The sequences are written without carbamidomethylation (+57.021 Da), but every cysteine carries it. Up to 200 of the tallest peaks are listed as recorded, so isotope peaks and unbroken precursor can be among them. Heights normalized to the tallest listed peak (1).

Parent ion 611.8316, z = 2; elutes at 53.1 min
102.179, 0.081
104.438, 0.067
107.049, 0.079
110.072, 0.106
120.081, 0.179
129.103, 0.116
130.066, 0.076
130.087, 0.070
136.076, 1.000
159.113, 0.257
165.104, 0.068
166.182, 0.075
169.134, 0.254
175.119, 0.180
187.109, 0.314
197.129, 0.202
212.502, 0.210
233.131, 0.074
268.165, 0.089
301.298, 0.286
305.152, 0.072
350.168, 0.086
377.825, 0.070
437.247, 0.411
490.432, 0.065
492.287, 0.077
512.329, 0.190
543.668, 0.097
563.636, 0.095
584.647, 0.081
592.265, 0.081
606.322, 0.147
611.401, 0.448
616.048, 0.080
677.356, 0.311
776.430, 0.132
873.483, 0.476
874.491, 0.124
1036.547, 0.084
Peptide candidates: {"SVYPVAGGPTFK": 0.99}
Mods: none | Formula: C58H87N13O16 | Theoretical neutral mass: 1221.6394 Da | Mass error: +7.6 ppm | Matched intensity: 63% | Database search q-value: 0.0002 | Source protein: Semaphorin-3D (SEMA3D, O95025) | Protein positions: 430-441 | Species: Homo sapiens | Observed mass: 1221.649 Da | Residues whose order the peaks leave open: S1-V2, P9-K12
Peak assignments:
immonium Y	136.076
y9	873.483
y9 2+	437.247
b2	187.109
y7	677.356
a2	159.113
PV-CO internal	169.134
PV internal	197.129
immonium F	120.081
y6	606.322
y8	776.430
y9 isotope	874.491
y1-H2O	129.103
PVA internal	268.165
b3	350.168
y10	1036.547
y4	492.287
y1-NH3	130.087

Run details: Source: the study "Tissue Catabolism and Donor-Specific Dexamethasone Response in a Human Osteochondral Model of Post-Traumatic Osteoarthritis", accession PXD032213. Derived from Homo sapiens. Recorded for this sample: material: articular cartilage; clinical group: normal (Collins grade 0-1); treatment: no treatment; time: 21 days culture; medium: low-glucose phenol red-free DMEM. The protease here was trypsin. Acquired on Q Exactive HF-X with HCD.